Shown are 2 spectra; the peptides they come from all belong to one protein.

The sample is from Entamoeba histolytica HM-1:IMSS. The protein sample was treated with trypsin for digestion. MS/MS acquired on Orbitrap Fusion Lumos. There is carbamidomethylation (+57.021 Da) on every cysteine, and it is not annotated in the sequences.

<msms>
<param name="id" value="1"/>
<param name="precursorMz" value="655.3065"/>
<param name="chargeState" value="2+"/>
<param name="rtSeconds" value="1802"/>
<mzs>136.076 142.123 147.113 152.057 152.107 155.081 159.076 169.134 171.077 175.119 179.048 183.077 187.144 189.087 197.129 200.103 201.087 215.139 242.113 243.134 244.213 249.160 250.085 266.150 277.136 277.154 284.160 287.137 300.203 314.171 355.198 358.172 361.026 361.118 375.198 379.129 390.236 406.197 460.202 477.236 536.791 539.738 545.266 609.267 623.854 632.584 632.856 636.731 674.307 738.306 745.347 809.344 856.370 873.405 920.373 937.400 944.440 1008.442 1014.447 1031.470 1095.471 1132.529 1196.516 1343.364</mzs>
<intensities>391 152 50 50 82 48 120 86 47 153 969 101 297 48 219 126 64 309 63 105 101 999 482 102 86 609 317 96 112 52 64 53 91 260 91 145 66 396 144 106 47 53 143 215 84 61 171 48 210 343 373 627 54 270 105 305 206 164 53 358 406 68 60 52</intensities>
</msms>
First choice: LTSAQAESM(ox)AER
Confidence: almost certain, 99%
Could also be: none
Peak annotations:
* 175.119 = y1+
* 375.198 = y3+
* 609.267 = y5+
* 738.306 = y6+
* 809.344 = y7+
* 937.400 = y8+
* 1008.442 = y9+
* 1095.471 = y10+
* 1196.516 = y11+
* 215.139 = b2+
* 287.137 = y2-NH3+
* 358.172 = y3-NH3+
* 545.266 = y5-CH4SO+
* 674.307 = y6-CH4SO+
* 745.347 = y7-CH4SO+
* 873.405 = y8-CH4SO+
* 920.373 = y8-NH3+
* 460.202 = y8-H2O++
* 944.440 = y9-CH4SO+
* 1031.470 = y10-CH4SO+
* 1132.529 = y11-CH4SO+
* 197.129 = b2-H2O+
* 284.160 = b3-H2O+
* 355.198 = b4-H2O+
* 187.144 = a2+

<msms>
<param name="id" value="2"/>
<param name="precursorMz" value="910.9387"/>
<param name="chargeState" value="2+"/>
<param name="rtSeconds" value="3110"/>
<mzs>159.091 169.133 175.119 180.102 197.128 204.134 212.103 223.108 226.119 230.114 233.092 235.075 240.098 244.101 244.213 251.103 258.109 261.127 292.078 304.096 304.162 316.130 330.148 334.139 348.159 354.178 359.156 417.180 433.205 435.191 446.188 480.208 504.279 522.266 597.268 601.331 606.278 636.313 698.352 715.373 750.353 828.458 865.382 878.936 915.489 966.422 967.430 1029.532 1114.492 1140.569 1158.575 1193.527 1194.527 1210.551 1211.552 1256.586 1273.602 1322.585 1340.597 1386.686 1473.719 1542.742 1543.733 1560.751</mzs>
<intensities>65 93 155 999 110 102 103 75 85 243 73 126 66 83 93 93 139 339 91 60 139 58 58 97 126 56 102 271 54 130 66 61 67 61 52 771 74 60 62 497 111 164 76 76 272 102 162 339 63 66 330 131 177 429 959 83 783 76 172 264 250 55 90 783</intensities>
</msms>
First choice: IM(ox)SSIDENSINPSIER
Confidence: almost certain, 99%
Could also be: none
Peak annotations:
* 175.119 = y1+
* 304.162 = y2+
* 504.279 = y4+
* 601.331 = y5+
* 715.373 = y6+
* 828.458 = y7+
* 915.489 = y8+
* 1029.532 = y9+
* 1158.575 = y10+
* 1273.602 = y11+
* 1386.686 = y12+
* 1473.719 = y13+
* 1560.751 = y14+
* 261.127 = b2+
* 348.159 = b3+
* 435.191 = b4+
* 698.352 = y6-NH3+
* 1140.569 = y10-H2O+
* 1256.586 = y11-NH3+
* 1542.742 = y14-H2O+
* 1543.733 = y14-NH3+
* 197.128 = b2-CH4SO+
* 330.148 = b3-H2O+
* 417.180 = b4-H2O+
* 878.936 = p-CH4SO++
* 212.103 = internal-NP
* 235.075 = internal-M(ox)S
Further peaks fit a co-eluting peptide: YSTQEPFTDNNGNGFK, 2+, precursor 909.90. Ions: b2+ 251.103, b4+ 480.208, y5+ 522.266, y6+ 636.313, y7+ 750.353, y8+ 865.382, y9+ 966.422, y11+ 1210.551

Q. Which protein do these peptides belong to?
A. Uncharacterized protein (EHI_099350, C4M6C3).

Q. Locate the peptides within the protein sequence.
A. LTSAQAESMAER (55-66), IMSSIDENSINPSIER (67-82).

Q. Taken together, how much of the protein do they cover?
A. Coverage by residue: 28 of 219 (13%).